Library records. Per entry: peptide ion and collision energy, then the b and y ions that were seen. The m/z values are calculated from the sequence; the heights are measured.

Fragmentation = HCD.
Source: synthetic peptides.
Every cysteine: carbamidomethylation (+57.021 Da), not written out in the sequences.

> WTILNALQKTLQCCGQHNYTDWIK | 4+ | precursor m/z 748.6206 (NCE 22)
147.113 54 y1
288.134 468 b2
401.218 82 b3
446.276 26 y3
514.302 69 b4
570.577 39 y13(3+)
585.338 43 b10(2+)
631.302 32 y10(2+)
641.880 42 b11(2+)
662.351 33 y5
684.652 58 y16(3+)
727.339 91 y17(3+)
765.033 131 y18(3+)
788.712 81 y19(3+)
791.332 80 y12(2+)
826.727 302 y20(3+)
855.362 321 y13(2+)
864.421 474 y21(3+)
902.116 999 y22(3+)
935.799 344 y23(3+)
939.457 38 y7
962.427 43 y15(2+)

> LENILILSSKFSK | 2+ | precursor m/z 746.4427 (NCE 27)
147.113 107 y1
234.145 115 y2
243.134 204 b2
357.177 780 b3
381.213 112 y3
470.261 538 b4
583.345 334 b5
596.340 123 y5
625.379 372 y11(2+)
683.372 535 y6
689.901 121 y12(2+)
696.429 196 b6
796.456 817 y7
909.540 953 y8
1022.624 999 y9
1135.708 106 y10
1249.751 211 y11

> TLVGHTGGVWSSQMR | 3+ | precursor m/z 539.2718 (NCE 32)
175.119 113 y1
215.139 338 b2
306.159 75 y2
397.684 26 y6(2+)
434.218 120 y3
504.767 18 b10(2+)
508.288 63 b5
521.250 418 y4
548.283 15 b11(2+)
608.282 999 y5
623.293 131 y11(2+)
651.804 101 y12(2+)
666.357 21 b7
701.338 321 y13(2+)
723.378 234 b8
757.880 33 y14(2+)
794.361 380 y6
822.447 320 b9
893.430 26 y7
950.451 70 y8
1007.473 184 y9
1108.520 177 y10

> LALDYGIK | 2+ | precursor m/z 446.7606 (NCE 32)
147.113 144 y1
185.128 548 b2
260.197 107 y2
298.213 9 b3
317.218 243 y3
354.700 21 y6(2+)
390.219 3 y7(2+)
413.239 12 b4
480.282 775 y4
595.309 371 y5
633.324 39 b6
708.393 999 y6
779.430 818 y7

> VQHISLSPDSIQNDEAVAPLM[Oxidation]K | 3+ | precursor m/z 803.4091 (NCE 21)
147.113 95 y1
294.148 56 y2
504.285 999 y4
532.772 102 b10(2+)
575.322 661 y5
616.303 156 y11(2+)
653.344 148 b12(2+)
674.391 242 y6
710.365 156 b13(2+)
745.428 161 y7
765.425 165 b7
767.878 122 b14(2+)
832.400 130 b15(2+)
867.918 278 b16(2+)
874.470 127 y8
917.453 238 b17(2+)
952.971 379 b18(2+)
977.505 91 b9
989.497 132 y9
1064.537 113 b10
1103.540 201 y10
1177.621 123 b11
1231.599 121 y11

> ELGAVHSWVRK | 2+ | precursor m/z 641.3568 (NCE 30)
147.113 34 y1
243.134 96 b2
300.155 138 b3
303.214 116 y2
371.193 191 b4
402.282 60 y3
406.730 320 y6(2+)
456.264 238 y7(2+)
470.261 78 b5
491.783 134 y8(2+)
520.293 585 y9(2+)
568.304 484 b10(2+)
576.835 326 y10(2+)
588.362 200 y4
607.320 142 b6
675.394 576 y5
694.352 73 b7
812.453 999 y6
911.521 366 y7
982.558 36 y8
1039.580 459 y9

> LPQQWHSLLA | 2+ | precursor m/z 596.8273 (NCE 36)
203.139 378 y2
211.144 387 b2
395.703 293 b6(2+)
439.219 999 b7(2+)
467.261 125 b4
854.452 115 y7
877.432 384 b7
982.510 106 y8
990.516 198 b8